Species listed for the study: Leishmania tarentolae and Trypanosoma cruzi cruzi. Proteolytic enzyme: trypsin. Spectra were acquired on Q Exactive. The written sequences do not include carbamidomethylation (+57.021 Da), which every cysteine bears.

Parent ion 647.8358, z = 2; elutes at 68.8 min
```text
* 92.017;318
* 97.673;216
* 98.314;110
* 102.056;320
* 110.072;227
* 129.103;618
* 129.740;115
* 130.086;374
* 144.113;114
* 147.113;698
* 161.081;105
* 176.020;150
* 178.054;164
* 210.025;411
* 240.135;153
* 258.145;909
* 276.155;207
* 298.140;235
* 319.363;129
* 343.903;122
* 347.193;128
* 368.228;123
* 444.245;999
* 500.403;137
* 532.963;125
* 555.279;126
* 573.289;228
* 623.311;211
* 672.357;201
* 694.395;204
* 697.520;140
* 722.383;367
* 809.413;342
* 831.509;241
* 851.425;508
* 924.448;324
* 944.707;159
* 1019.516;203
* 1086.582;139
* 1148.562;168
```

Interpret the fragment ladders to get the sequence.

Given a precursor m/z of 647.8358 and a charge of 2+, the neutral mass equals 1293.657 Da.

y ladder (C-terminus first), start = water + proton (19.018):
y1 147.113: +128.095 = K
y2 276.155: +129.042 = E
y3 347.193: +71.038 = A
y4 444.245: +97.052 = P
y5 573.289: +129.044 = E
y6 672.357: +99.068 = V
y7 809.413: +137.056 = H
y8 924.448: +115.035 = D
From the final y ion to the full peptide (MH+): 370.22 = unidentified residues

The b ions, taken from the N-terminus, build up from a proton (1.007):
b ion 258.145: +257.138 = possibly E + K, or R + T
b ion 623.311: +365.166 = unidentified residues
b ion 722.383: +99.072 = V
b ion 851.425: +129.042 = E
b ion 1019.516: +168.091 = possibly A + P
b ion 1148.562: +129.046 = E
Subtract the last b ion from the whole peptide (MH+, less water): 128.09 = K

Across the two ladders, b 258.145 to the complement of y 924.448: 113.08 = L/I

These singly charged ions give only part of the sequence: <257.138>LDHVEPAEK. L = Leu or Ile.

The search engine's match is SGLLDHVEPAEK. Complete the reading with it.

- SGL: calculated 257.138, observed 257.138
Total: 1293.656 Da calculated, 1293.657 Da from the precursor.

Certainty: 99%
What each peak is: 102.056 imm(E) | 110.072 imm(H) | 129.103 y1-H2O | 130.086 y1-NH3 | 147.113 y1 | 240.135 b3-H2O | 258.145 b3 | 276.155 y2 | 298.140 int EPA | 347.193 y3 | 444.245 y4 | 555.279 y5-H2O | 573.289 y5 | 623.311 b6 | 672.357 y6 | 722.383 b7 | 809.413 y7 | 851.425 b8 | 924.448 y8 | 1019.516 b10 | 1148.562 b11